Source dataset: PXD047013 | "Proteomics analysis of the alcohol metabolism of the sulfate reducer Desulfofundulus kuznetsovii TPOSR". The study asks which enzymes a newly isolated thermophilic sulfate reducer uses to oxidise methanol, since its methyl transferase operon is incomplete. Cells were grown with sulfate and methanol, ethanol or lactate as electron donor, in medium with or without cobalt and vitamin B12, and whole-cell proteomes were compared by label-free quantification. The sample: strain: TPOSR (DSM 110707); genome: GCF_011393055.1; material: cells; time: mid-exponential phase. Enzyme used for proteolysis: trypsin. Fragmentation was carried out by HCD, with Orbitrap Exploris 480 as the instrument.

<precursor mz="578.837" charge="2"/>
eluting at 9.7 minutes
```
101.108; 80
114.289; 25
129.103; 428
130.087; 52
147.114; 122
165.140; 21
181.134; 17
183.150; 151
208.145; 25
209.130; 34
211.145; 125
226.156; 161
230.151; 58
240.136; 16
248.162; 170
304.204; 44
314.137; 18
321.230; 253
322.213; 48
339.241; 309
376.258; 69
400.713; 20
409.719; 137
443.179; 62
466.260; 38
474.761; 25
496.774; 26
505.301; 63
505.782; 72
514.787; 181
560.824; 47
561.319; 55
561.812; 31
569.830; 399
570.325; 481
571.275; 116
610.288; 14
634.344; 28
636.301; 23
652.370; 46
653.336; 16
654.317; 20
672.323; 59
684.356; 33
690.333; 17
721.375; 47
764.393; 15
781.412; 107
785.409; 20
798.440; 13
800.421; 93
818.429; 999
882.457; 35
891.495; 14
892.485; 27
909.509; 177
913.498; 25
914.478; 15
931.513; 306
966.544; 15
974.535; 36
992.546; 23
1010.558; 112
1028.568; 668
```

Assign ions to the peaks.
mz,ion
818.43,y7
1028.57,y9
570.33,parent-NH3++
129.10,y1-H2O
569.83,parent-H2O++
339.24,b3
931.51,y8
321.23,b3-H2O
514.79,y9++
909.51,b8
248.16,y2
226.16,b2
183.15,internal PL-CO
409.72,y7++
211.15,internal PL
147.11,y1
571.28,internal PSEEK
1010.56,b9
781.41,b7
800.42,y7-H2O
101.11,a1
505.78,b9++
376.26,y3
505.30,y4
443.18,internal PSEE
672.32,internal PSEEKT
230.15,y2-H2O
130.09,y1-NH3
322.21,b3-NH3
721.38,y6
652.37,b6
466.26,y8++
209.13,b2-NH3
634.34,y5
892.49,b8-NH3
496.77,b9-H2O++
208.15,b2-H2O
913.50,y8-H2O
992.55,b9-H2O
400.71,y7-H2O++
314.14,internal PSE
764.39,b7-NH3
891.50,b8-H2O

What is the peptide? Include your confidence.
KPLPSEEKTK (99%)

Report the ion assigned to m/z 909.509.
m/z 909.509 corresponds to b8, i.e. the first 8 residues (KPLPSEEK), charge 1+.